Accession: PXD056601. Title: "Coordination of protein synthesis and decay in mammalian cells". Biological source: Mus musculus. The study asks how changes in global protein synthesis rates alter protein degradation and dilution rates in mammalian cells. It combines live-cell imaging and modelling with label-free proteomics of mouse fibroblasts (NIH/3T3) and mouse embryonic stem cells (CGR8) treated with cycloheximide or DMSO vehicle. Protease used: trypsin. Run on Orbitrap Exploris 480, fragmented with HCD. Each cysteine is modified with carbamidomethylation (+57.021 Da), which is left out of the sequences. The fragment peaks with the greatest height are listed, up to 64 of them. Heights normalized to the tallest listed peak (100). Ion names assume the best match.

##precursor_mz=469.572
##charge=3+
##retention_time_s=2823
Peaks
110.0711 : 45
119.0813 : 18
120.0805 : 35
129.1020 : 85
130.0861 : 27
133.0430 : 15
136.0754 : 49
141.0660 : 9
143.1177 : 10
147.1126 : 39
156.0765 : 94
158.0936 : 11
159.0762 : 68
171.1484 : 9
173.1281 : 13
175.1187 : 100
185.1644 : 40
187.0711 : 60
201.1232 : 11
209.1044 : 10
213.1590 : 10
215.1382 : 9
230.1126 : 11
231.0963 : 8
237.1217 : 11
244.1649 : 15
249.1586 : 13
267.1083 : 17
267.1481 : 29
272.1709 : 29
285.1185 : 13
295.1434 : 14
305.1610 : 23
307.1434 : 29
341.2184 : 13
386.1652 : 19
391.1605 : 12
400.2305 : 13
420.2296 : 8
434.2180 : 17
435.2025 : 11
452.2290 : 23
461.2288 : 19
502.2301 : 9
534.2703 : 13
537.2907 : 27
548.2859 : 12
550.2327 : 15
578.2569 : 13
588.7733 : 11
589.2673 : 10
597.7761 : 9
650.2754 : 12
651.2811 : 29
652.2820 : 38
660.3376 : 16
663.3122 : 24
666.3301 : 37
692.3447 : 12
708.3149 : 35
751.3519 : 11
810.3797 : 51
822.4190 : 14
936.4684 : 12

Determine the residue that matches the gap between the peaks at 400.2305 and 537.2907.
gap=137.0602; residue=histidine (H); residue mass=137.0589

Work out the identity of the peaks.
175.1187 y1+ +R, 272.1709 y2+ +P, 400.2305 y3+ +Q, 537.2907 y4+ +H, 666.3301 y5+ +E, 822.4190 y7+ +GV, 936.4684 y8+ +N, 597.7761 y10++ +EE, 213.1590 b2+ +VL, 158.0936 y1-NH3+, 588.7733 y10-H2O++, 589.2673 y10-NH3++, 185.1644 a2+, 110.0711 imm H

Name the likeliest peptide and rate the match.
VLEENGVEHQPR
ID confidence: 0.99

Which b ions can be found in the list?
b2.

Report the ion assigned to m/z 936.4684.
m/z 936.4684 = y8+; the last 8 residues (NGVEHQPR), charge 1+.

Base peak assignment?
The ion observed at m/z 175.1187 is y1+. It represents the last residue (R), charge 1+.

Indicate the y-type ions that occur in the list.
y1, y2, y3, y4, y5, y7, y8 and y10.